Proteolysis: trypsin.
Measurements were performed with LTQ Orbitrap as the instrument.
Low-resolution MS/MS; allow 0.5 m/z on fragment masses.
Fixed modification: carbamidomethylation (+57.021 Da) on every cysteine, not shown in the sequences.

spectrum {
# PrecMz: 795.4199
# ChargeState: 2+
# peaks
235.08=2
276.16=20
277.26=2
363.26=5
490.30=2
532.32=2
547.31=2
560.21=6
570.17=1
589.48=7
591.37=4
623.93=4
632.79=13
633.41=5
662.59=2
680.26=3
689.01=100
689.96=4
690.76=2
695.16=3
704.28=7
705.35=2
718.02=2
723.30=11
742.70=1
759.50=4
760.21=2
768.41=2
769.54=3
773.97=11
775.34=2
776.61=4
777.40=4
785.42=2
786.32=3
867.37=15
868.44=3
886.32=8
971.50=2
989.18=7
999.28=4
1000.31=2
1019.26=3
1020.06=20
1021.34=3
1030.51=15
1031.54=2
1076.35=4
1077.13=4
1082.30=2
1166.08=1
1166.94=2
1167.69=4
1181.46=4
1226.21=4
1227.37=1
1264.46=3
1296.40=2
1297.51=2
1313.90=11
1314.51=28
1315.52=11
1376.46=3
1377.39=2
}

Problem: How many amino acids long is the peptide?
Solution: Residues: 13.

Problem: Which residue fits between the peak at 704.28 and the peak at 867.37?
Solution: The gap is 163.09, which matches tyrosine (Y), residue mass 163.06.

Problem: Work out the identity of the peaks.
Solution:
ion	m/z
y2 +TR	276.16
y5 +TVD	591.37
y6 +L	704.28
y7 +Y	867.37
y8 +Y	1030.51
y10 +PH	1264.46
y10++	632.79
y11++ +I	689.01
b5	560.21
b6 +Y	723.30
b7 +Y	886.32
b8 +L	999.28
b11 +TVD	1314.51
y11-H2O++	680.26
b10-H2O	1181.46
a5	532.32
p-H2O++	786.32
b8 isotope	1000.31
y8 isotope	1031.54
b11 isotope	1315.52

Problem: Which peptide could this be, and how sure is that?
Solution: (pyro)-QTIPHYYLTVDTR
Match probability: 99%
Other contenders: none in contention